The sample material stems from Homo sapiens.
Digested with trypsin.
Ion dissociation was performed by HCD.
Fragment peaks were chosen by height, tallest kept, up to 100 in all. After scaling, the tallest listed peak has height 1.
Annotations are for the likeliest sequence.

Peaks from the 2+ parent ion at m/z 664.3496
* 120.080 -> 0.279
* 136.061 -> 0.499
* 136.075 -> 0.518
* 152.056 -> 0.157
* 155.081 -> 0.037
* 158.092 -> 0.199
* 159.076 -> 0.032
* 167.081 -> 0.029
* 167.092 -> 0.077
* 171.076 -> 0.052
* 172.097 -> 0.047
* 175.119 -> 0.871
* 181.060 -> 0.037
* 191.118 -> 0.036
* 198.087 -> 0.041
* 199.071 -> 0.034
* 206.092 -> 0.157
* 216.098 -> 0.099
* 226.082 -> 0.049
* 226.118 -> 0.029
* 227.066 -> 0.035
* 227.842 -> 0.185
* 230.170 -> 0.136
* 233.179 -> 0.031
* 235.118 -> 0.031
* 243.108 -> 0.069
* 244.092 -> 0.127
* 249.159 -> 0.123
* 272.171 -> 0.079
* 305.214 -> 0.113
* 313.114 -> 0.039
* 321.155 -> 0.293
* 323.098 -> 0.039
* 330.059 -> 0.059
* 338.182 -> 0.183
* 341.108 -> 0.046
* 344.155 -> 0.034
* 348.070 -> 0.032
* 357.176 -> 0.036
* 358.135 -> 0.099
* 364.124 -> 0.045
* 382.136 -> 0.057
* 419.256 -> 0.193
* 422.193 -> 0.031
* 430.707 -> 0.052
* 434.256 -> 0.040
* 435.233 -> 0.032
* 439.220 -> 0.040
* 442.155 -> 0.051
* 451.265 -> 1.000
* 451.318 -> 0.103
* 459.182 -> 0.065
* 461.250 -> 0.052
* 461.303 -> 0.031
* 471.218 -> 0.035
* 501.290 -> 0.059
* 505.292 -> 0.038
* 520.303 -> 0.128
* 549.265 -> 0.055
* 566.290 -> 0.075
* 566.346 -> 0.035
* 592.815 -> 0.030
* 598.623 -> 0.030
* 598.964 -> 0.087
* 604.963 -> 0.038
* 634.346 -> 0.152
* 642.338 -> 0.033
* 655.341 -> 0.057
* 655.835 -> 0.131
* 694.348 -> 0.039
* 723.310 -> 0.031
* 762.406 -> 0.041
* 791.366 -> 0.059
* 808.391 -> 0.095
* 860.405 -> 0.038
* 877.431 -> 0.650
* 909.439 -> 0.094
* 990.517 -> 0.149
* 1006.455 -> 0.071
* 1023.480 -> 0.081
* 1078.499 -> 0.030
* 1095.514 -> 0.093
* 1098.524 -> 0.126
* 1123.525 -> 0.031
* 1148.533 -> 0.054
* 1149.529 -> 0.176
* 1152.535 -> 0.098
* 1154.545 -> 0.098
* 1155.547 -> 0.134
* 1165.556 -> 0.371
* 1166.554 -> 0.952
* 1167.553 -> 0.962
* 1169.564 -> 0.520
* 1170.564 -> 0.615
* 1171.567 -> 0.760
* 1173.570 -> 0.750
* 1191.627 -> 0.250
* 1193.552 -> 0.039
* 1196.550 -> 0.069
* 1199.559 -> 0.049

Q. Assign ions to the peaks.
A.
m/z 175.119: y1
m/z 338.182: y2
m/z 451.265: y3
m/z 566.290: y4
m/z 694.348: y5
m/z 808.391: y6
m/z 909.439: y7
m/z 419.256: b1
m/z 520.303: b2
m/z 634.346: b3
m/z 762.406: b4
m/z 877.431: b5
m/z 990.517: b6
m/z 158.092: y1-NH3
m/z 321.155: y2-NH3
m/z 549.265: y4-NH3
m/z 791.366: y6-NH3
m/z 860.405: b5-NH3
m/z 655.341: p-H2O^2
m/z 655.835: p-NH3^2
m/z 344.155: internal-TNQ
m/z 357.176: internal-QDI
m/z 358.135: internal-NQD
m/z 459.182: internal-TNQD
m/z 471.218: internal-NQDI
m/z 136.075: imm(Y)
m/z 305.214: intact tag

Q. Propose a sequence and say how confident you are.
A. (+304.21)-NTNQDIYR (prob. 99%)

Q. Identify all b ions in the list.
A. b1, b2, b3, b4, b5 and b6.

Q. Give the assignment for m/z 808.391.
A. You are looking at y6 at m/z 808.391, which corresponds to the last 6 residues (NQDIYR), charge 1+.